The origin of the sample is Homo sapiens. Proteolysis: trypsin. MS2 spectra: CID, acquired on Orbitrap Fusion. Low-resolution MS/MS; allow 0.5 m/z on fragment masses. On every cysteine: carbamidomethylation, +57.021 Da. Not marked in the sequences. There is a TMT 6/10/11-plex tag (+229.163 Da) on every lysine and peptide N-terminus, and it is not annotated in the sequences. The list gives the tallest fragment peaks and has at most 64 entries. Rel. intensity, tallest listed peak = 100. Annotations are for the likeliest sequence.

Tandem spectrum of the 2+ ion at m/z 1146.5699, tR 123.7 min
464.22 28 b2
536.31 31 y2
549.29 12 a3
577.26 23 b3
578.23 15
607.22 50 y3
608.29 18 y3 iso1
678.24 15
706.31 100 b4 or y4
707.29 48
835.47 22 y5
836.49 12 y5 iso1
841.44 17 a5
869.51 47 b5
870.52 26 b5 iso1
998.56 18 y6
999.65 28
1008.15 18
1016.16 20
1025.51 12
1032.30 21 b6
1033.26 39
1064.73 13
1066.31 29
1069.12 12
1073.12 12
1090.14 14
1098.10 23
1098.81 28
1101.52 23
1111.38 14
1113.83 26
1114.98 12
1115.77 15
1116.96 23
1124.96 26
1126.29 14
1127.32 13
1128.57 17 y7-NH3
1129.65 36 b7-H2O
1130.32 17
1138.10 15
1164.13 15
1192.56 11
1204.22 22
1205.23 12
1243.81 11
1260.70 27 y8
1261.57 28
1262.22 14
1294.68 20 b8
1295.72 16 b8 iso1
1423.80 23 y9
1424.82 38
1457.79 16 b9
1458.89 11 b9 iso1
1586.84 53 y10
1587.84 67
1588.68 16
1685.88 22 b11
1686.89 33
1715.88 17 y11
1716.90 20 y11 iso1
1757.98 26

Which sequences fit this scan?
#1 SFLEYYDFYEVACK 99%

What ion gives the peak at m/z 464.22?
At m/z 464.22 the ion is b2, which denotes the first 2 residues (SF), charge 1+.

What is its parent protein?
Ubiquitin-conjugating enzyme E2 Z (UBE2Z, Q9H832), residues 274 to 287.

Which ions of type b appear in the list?
b2, b3, b5, b6, b8, b9 and b11.